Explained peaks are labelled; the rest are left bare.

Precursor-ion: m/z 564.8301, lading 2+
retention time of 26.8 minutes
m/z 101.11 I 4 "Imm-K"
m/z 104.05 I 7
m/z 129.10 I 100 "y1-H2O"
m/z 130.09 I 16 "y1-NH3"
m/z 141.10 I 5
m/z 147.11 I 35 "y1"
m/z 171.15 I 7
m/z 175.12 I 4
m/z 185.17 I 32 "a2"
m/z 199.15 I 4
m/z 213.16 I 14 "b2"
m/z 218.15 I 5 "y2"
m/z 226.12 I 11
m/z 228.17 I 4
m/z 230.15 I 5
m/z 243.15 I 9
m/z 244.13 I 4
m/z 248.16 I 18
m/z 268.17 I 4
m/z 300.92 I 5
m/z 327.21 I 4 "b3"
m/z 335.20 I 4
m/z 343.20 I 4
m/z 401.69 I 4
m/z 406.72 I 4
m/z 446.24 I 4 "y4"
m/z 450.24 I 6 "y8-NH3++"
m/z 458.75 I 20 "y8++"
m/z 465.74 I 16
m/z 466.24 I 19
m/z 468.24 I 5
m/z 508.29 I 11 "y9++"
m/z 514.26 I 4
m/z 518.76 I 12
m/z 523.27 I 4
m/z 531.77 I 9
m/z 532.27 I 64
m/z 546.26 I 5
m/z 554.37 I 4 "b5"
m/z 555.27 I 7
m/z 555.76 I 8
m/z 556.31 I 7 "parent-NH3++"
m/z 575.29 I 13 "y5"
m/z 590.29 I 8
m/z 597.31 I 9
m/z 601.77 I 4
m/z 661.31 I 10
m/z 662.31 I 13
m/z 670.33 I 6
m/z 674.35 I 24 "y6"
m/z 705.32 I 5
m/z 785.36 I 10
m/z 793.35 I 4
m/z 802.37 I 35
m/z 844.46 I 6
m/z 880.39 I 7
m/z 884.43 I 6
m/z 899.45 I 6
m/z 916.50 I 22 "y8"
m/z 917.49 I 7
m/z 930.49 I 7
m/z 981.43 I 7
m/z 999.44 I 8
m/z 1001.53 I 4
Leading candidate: LVNKVENNAK
Reliability: confident
Precursor error: +14.0 ppm
Share of listed intensity explained: 44%
Observed mass: 1127.646 Da
Specificity: one end was not made by the enzyme

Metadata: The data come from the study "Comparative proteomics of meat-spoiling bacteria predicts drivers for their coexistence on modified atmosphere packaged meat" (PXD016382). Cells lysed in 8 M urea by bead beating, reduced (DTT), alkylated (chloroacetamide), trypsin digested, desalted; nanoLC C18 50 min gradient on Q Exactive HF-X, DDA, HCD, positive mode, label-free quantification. The sample: material: bacterial cells; medium: meat simulation medium; time: exponential growth phase. Proteolysis: trypsin. Which instrument and fragmentation? Q Exactive HF-X and HCD.